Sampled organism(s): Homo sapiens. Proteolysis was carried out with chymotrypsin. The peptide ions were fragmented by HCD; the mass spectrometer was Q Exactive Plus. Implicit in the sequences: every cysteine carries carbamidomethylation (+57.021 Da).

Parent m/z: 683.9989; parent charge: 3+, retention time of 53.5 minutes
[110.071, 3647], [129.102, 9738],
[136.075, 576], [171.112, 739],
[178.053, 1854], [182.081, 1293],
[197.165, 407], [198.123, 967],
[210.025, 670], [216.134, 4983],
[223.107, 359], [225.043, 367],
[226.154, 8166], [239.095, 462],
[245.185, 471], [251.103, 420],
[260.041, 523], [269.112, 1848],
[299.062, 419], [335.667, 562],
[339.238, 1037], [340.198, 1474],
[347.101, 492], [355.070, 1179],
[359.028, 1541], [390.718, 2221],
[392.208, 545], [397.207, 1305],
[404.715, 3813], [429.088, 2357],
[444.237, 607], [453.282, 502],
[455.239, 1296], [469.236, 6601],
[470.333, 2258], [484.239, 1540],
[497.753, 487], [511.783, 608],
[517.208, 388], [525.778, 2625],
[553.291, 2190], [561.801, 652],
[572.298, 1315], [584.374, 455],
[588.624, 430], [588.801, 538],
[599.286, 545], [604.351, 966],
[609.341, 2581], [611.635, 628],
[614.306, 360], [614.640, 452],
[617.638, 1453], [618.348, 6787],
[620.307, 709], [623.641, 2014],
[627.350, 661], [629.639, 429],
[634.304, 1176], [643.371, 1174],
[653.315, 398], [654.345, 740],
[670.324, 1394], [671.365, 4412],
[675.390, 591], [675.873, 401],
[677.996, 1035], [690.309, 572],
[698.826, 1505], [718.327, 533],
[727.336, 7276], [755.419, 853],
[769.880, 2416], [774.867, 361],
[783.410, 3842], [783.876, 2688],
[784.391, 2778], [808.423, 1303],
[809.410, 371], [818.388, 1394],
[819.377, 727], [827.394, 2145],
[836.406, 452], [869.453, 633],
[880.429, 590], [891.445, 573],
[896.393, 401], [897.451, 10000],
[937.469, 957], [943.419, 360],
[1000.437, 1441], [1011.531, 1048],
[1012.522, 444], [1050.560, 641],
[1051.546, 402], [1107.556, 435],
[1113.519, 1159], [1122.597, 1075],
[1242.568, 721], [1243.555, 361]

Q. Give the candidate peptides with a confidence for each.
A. {"GRMVQVHELGCEGISKSY": "99%"}

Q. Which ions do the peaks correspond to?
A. b13^2+ (727.34) | b8^2+ (469.24) | b6 (671.37) | b7^2+ (404.72) | imm(H) (110.07) | b14^2+ (783.88) | b9^2+ (525.78) | b15^2+ (827.39) | y2 (269.11) | y4 (484.24) | b12^2+ (698.83) | y9 (1000.44) | b15-H2O^2+ (818.39) | b5 (572.30) | y3 (397.21) | b7 (808.42) | y1 (182.08) | b11^2+ (634.30) | a6 (643.37) | y10 (1113.52) | prec-H2O^3+ (678.00) | b8 (937.47) | y6 (654.35) | y11 (1242.57) | b4 (444.24) | imm(Y) (136.08) | b16^2+ (891.45) | y12^2+ (690.31) | b13-H2O^2+ (718.33) | int GCE (347.10) | y2-H2O (251.10) | b14-H2O^2+ (774.87) | y8 (943.42)

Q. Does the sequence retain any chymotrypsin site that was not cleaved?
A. It contains 1, located after L9.